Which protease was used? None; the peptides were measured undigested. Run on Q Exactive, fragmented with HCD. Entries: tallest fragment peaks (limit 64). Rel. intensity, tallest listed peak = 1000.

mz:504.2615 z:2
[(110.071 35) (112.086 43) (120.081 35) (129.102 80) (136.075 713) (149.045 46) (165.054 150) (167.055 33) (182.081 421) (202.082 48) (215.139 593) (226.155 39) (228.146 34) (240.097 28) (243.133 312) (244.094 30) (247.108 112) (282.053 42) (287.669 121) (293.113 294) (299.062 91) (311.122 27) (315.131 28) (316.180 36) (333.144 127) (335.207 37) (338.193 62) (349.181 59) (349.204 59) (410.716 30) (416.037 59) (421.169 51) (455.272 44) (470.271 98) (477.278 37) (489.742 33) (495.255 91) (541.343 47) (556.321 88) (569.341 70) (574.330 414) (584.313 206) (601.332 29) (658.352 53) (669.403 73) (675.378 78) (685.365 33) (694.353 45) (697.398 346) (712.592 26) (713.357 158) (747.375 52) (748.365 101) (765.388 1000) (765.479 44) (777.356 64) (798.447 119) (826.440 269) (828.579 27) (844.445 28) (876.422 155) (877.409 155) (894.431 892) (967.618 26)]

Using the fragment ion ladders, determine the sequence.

The precursor m/z of 504.2615 at charge 2+ translates to a neutral mass of 1006.508 Da.

Series: y; read from: C-terminus; start: water plus a proton (19.018):
y1 182.081: +163.063 = Y
y2 311.122: +129.041 = E
y? 694.353: +383.231 = a gap (residues unknown)
y? 765.388: +71.035 = A
y? 894.431: +129.043 = E
Final y -> MH+: 113.08 = L/I

With a proton (1.007) as the starting point, the b ladder from the N-terminus reads:
b2 243.133: +242.126 = maybe E + L/I, or K + N; order not shown
b4 470.271: +227.138 = maybe A + R, or L/I + N, or Q + V; order not shown
b5 569.341: +99.070 = V
b6 697.398: +128.057 = Q
b7 826.440: +129.042 = E
From the last b ion up to MH+ less water: 163.07 = Y

The complement of y 694.353 lies 156.10 from b 470.271: R

The peptide assignment is IEARVQEY, for which the calculated mass is 1006.508 Da. The ladders do not distinguish L from I.

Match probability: 99%
Fragment ions: 182.081 is y1, 311.122 is y2, 694.353 is y5, 765.388 is y6, 894.431 is y7, 243.133 is b2, 470.271 is b4, 569.341 is b5, 697.398 is b6, 349.204 is b6++, 826.440 is b7, 293.113 is y2-H2O, 421.169 is y3-H2O, 747.375 is y6-H2O, 748.365 is y6-NH3, 876.422 is y7-H2O, 877.409 is y7-NH3, 215.139 is a2, 541.343 is a5, 669.403 is a6, 798.447 is a7, 495.255 is precursor-H2O++, 228.146 is int. AR, 455.272 is int. ARVQ, 112.086 is imm(R-NH3), 136.075 is imm(Y)